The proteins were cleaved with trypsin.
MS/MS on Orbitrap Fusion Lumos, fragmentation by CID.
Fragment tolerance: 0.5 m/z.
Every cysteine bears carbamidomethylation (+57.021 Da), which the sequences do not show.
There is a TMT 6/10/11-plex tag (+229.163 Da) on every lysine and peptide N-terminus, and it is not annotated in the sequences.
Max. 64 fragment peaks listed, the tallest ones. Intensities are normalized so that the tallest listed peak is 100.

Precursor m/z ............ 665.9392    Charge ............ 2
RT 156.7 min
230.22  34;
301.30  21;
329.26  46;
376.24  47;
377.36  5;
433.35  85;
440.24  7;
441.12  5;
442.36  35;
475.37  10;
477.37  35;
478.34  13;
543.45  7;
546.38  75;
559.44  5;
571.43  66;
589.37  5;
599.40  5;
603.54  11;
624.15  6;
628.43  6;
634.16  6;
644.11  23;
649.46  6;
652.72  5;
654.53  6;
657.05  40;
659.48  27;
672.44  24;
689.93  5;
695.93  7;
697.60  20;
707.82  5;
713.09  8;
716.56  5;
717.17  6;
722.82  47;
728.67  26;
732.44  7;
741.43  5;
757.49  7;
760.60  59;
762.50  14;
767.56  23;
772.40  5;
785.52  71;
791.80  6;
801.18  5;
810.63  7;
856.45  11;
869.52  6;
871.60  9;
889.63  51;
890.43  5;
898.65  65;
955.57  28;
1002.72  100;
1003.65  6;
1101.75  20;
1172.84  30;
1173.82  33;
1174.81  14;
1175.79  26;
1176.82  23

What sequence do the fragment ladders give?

Precursor m/z 665.9392 at 2+ works out to 1329.864 Da neutral mass.

y series (read from the C-terminus; start 19.018, water plus a proton):
y1 376.24: +357.22 = K(+229.16)
y2 433.35: +57.11 = G
y3 546.38: +113.03 = L/I
y4 659.48: +113.10 = L/I
y5 760.60: +101.12 = T
y6 889.63: +129.03 = E
y7 1002.72: +113.09 = L/I
Interval from the last y ion to the full peptide (MH+): 328.15 = V with the terminal +229.16

b ladder, starting at 1.007 for a proton, read from the N-terminus:
b1 329.26: +328.25 = V with the terminal +229.16
b2 442.36: +113.10 = L/I
b3 571.43: +129.07 = E
b4 672.44: +101.01 = T
b5 785.52: +113.08 = L/I
b6 898.65: +113.13 = L/I
b7 955.57: +56.92 = G
Step from the last b ion to MH+ less water: 357.29 = K(+229.16)

It matches VIETLIGK, which is 1329.864 Da by calculation. Note that the steps do not separate L from I.

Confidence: 0.99
Fragment assignments: 1002.72: y7, 433.35: y2, 546.38: y3, 785.52: b5, 571.43: b3, 898.65: b6, 760.60: y5, 889.63: y6, 376.24: y1, 329.26: b1, 657.05: p-H2O++, 442.36: b2, 955.57: b7, 659.48: y4, 672.44: b4, 767.56: b5-H2O, 301.30: a1, 871.60: y6-H2O, 757.49: a5, 543.45: a3, 654.53: b4-H2O, 1003.65: y7 iso1, 377.36: y1 iso1, 890.43: y6 iso1